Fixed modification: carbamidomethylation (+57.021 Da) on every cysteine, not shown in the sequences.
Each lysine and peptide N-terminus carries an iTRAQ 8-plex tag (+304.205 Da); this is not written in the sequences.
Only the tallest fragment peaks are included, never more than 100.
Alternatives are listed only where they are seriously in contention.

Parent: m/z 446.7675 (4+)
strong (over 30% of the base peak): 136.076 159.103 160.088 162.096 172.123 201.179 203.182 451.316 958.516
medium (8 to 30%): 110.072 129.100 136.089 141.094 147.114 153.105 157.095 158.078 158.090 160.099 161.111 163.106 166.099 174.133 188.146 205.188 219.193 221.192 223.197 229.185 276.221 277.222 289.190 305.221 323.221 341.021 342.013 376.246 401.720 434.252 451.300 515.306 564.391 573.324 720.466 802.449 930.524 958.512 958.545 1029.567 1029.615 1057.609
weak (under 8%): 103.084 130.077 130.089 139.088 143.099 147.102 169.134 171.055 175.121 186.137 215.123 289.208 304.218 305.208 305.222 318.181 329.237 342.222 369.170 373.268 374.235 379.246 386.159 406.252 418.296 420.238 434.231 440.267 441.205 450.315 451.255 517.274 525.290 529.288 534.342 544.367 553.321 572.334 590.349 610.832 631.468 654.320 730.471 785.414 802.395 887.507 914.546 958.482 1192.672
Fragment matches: 451.316 = y1 +K, 434.252 = b1 +E, 590.349 = b2 +R, 802.449 = b4 +PD, 401.720 = b4(2+), 451.255 = b5(2+) +V, 958.516 = b6 +G, 1057.609 = b7 +V, 610.832 = b8(2+) +Y, 573.324 = b2-NH3, 785.414 = b4-NH3, 406.252 = a1, 930.524 = a6, 136.076 = imm Y
Matches:
#1 ERPDVGVYIK (99%)
PTMs: only the fixed ones; Molecular formula: C67[13C]14H134N20[15N]2O22; Calculated monoisotopic mass: 1783.0453 Da; Precursor neutral mass: 1783.041 Da; Residues the ladder does not order: P3-D4

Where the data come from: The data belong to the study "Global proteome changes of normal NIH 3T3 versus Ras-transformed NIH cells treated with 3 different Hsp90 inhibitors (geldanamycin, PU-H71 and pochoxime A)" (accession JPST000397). Sample organism: Mus musculus. The digest was prepared with trypsin. What were the spectra measured on? TripleTOF 5600.